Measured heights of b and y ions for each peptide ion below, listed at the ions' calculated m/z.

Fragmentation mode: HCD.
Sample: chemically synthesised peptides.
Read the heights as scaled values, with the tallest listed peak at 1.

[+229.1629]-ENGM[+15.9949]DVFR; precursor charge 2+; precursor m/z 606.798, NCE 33
m=421.256 h=1.000 "y3" / m=175.119 h=0.417 "y1" / m=792.340 h=0.333 "b5"
m=359.213 h=0.167 "b1" / m=891.408 h=0.083 "b6"

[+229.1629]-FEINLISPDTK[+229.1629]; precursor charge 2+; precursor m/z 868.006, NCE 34
m=477.323 h=1.000 "y2" / m=776.435 h=0.610 "y5" / m=506.281 h=0.550 "b2"
m=689.403 h=0.530 "y4" / m=846.492 h=0.500 "b5" / m=733.408 h=0.400 "b4"
m=959.576 h=0.350 "b6" / m=619.365 h=0.270 "b3" / m=377.239 h=0.240 "b1"
m=889.519 h=0.240 "y6" / m=1046.608 h=0.200 "b7" / m=376.276 h=0.180 "y1"
m=1258.688 h=0.180 "b9" / m=1116.646 h=0.150 "y8" / m=1002.603 h=0.100 "y7"
m=1229.730 h=0.080 "y9" / m=1358.773 h=0.050 "y10" / m=592.350 h=0.040 "y3"

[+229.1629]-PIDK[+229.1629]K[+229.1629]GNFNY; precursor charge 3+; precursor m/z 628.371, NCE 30
m=664.890 h=1.000 "y7^2" / m=555.334 h=0.779 "b3" / m=440.307 h=0.128 "b2"
m=722.403 h=0.116 "y8^2" / m=456.800 h=0.070 "b4^2" / m=720.961 h=0.070 "b7^2"
m=778.945 h=0.058 "y9^2" / m=182.081 h=0.047 "y1" / m=635.429 h=0.047 "b5^2"
m=971.515 h=0.047 "y6" / m=296.124 h=0.035 "y2" / m=794.495 h=0.035 "b8^2"
m=663.939 h=0.023 "b6^2" / m=851.516 h=0.023 "b9^2"

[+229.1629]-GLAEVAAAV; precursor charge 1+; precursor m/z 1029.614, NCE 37
m=600.355 h=1.000 "b4" / m=699.424 h=0.400 "b5" / m=770.461 h=0.350 "b6"
m=471.313 h=0.340 "b3" / m=400.276 h=0.300 "b2" / m=287.192 h=0.190 "b1"
m=841.498 h=0.160 "b7" / m=912.535 h=0.040 "b8" / m=189.123 h=0.010 "y2"

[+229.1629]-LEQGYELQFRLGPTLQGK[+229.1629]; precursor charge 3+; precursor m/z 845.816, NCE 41
m=343.254 h=1.000 "b1" / m=472.297 h=0.940 "b2" / m=433.297 h=0.930 "y2"
m=949.483 h=0.590 "b6" / m=561.356 h=0.540 "y3" / m=657.377 h=0.480 "b4"
m=376.276 h=0.420 "y1" / m=600.355 h=0.340 "b3" / m=929.562 h=0.300 "y7"
m=820.440 h=0.290 "b5" / m=674.440 h=0.230 "y4" / m=872.540 h=0.210 "y6"
m=1062.567 h=0.210 "b7" / m=1042.646 h=0.150 "y8" / m=793.983 h=0.130 "y12^2"
m=775.488 h=0.100 "y5" / m=747.401 h=0.080 "b10^2" / m=1097.097 h=0.070 "y17^2"
m=968.546 h=0.060 "y15^2" / m=436.774 h=0.050 "y6^2" / m=673.411 h=0.050 "y10^2"
m=737.441 h=0.040 "y11^2" / m=858.504 h=0.040 "y13^2" / m=931.504 h=0.040 "b14^2"
m=1032.576 h=0.040 "y16^2" / m=599.877 h=0.030 "y9^2" / m=1337.694 h=0.030 "b9"
m=1080.586 h=0.020 "b17^2"

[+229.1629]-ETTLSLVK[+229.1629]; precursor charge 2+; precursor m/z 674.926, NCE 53
m=359.213 h=1.000 "b1" / m=561.308 h=0.710 "b3" / m=460.260 h=0.640 "b2"
m=376.276 h=0.540 "y1" / m=674.392 h=0.280 "b4" / m=761.424 h=0.270 "b5"
m=475.344 h=0.230 "y2" / m=588.428 h=0.050 "y3" / m=675.460 h=0.040 "y4"
m=788.544 h=0.020 "y5" / m=874.508 h=0.020 "b6" / m=889.592 h=0.020 "y6"

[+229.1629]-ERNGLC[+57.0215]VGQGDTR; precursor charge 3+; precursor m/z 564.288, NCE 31
m=708.349 h=1.000 "b11^2" / m=276.167 h=0.600 "y2" / m=175.119 h=0.050 "y1"
m=633.295 h=0.040 "y6" / m=480.250 h=0.030 "b6^2" / m=622.324 h=0.030 "b9^2"
m=529.784 h=0.020 "b7^2" / m=650.835 h=0.020 "b10^2" / m=732.363 h=0.020 "y7"
m=892.394 h=0.020 "y8" / m=758.872 h=0.010 "b12^2"

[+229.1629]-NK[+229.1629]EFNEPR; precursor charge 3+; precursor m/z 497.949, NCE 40
m=272.172 h=1.000 "y2" / m=610.837 h=0.540 "b6^2" / m=175.119 h=0.370 "y1"
m=546.316 h=0.340 "b5^2" / m=415.760 h=0.160 "b3^2" / m=489.295 h=0.110 "b4^2"
m=659.364 h=0.080 "b7^2" / m=344.213 h=0.050 "b1" / m=662.326 h=0.050 "y5"
m=351.239 h=0.040 "b2^2" / m=574.817 h=0.030 "y7^2" / m=515.257 h=0.020 "y4"
m=791.368 h=0.020 "y6"

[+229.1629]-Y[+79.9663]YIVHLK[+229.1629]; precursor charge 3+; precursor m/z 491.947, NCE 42
m=489.360 h=1.000 "y2" / m=636.263 h=0.920 "b2" / m=376.276 h=0.900 "y1"
m=749.347 h=0.710 "b3" / m=473.200 h=0.670 "b1" / m=313.713 h=0.270 "y3^2"
m=848.416 h=0.270 "b4" / m=626.419 h=0.260 "y3" / m=725.487 h=0.050 "y4"
m=493.241 h=0.020 "b5^2" / m=838.571 h=0.010 "y5"

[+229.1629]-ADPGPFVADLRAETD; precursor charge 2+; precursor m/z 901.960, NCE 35
m=416.234 h=1.000 "b2" / m=704.357 h=0.420 "y6" / m=1387.685 h=0.180 "y13"
m=301.207 h=0.140 "b1" / m=1099.562 h=0.080 "b9" / m=570.308 h=0.060 "b4"
m=814.430 h=0.050 "b6" / m=913.498 h=0.030 "b7" / m=235.092 h=0.020 "y2"
m=513.287 h=0.020 "b3" / m=591.273 h=0.020 "y5" / m=684.877 h=0.020 "b11^2"
m=819.384 h=0.020 "y7" / m=890.421 h=0.020 "y8" / m=984.535 h=0.020 "b8"
m=784.917 h=0.010 "b13^2" / m=989.490 h=0.010 "y9" / m=1233.611 h=0.010 "y11"

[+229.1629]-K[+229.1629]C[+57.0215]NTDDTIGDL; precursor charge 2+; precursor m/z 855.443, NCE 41
m=596.805 h=1.000 "b6^2" / m=539.292 h=0.380 "b5^2" / m=132.102 h=0.080 "y1"
m=587.428 h=0.080 "b1" / m=1192.603 h=0.080 "b6" / m=647.329 h=0.070 "b7^2"
m=247.129 h=0.050 "y2" / m=861.502 h=0.030 "b3" / m=1077.576 h=0.030 "b5"

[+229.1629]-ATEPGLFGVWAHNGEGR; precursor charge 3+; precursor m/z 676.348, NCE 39
m=685.372 h=1.000 "b5" / m=798.456 h=0.730 "b6" / m=531.298 h=0.720 "b3"
m=926.423 h=0.590 "y8" / m=740.343 h=0.570 "y7" / m=669.306 h=0.520 "y6"
m=1002.546 h=0.450 "b8" / m=532.247 h=0.380 "y5" / m=335.157 h=0.330 "y6^2"
m=1082.513 h=0.270 "y10" / m=232.140 h=0.260 "y2" / m=418.204 h=0.200 "y4"
m=1101.614 h=0.190 "b9" / m=945.524 h=0.140 "b7" / m=301.207 h=0.110 "b1"
m=463.715 h=0.110 "y8^2" / m=1229.581 h=0.110 "y11" / m=370.675 h=0.100 "y7^2"
m=402.255 h=0.100 "b2" / m=175.119 h=0.070 "y1" / m=1025.491 h=0.070 "y9"
m=541.760 h=0.040 "y10^2" / m=615.294 h=0.040 "y11^2" / m=628.350 h=0.040 "b4"
m=1287.693 h=0.030 "b10" / m=1358.731 h=0.030 "b11" / m=361.183 h=0.020 "y3"
m=748.873 h=0.020 "y14^2" / m=1496.739 h=0.020 "y14"

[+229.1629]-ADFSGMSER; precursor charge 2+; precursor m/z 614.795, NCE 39
m=175.119 h=1.000 "y1" / m=416.234 h=0.857 "b2" / m=813.356 h=0.686 "y7"
m=707.356 h=0.600 "b5" / m=301.207 h=0.229 "b1" / m=838.397 h=0.229 "b6"
m=650.335 h=0.200 "b4" / m=563.303 h=0.171 "b3" / m=925.429 h=0.171 "b7"
m=1054.471 h=0.171 "b8" / m=928.383 h=0.143 "y8" / m=666.288 h=0.114 "y6"
m=304.162 h=0.086 "y2" / m=579.255 h=0.086 "y5" / m=391.194 h=0.057 "y3"
m=522.234 h=0.029 "y4"

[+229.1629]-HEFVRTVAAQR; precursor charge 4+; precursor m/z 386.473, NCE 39
m=367.229 h=1.000 "b1" / m=175.119 h=0.860 "y1" / m=184.118 h=0.810 "b1^2"
m=374.215 h=0.560 "y3" / m=445.252 h=0.460 "y4" / m=450.772 h=0.400 "y8^2"
m=524.307 h=0.400 "y9^2" / m=303.178 h=0.360 "y2" / m=248.639 h=0.230 "b2^2"
m=300.175 h=0.230 "b5^3" / m=496.272 h=0.230 "b2" / m=449.758 h=0.210 "b5^2"
m=588.828 h=0.170 "y10^2" / m=645.368 h=0.150 "y6" / m=322.174 h=0.130 "b3^2"
m=500.282 h=0.130 "b6^2" / m=333.857 h=0.120 "b6^3" / m=401.238 h=0.120 "y7^2"
m=549.817 h=0.110 "b7^2" / m=544.320 h=0.090 "y5" / m=585.335 h=0.080 "b8^2"
m=643.340 h=0.070 "b3" / m=371.708 h=0.040 "b4^2" / m=742.409 h=0.040 "b4"
m=366.880 h=0.030 "b7^3" / m=187.611 h=0.020 "y3^2" / m=300.851 h=0.020 "y8^3"
m=323.188 h=0.010 "y6^2" / m=620.854 h=0.010 "b9^2"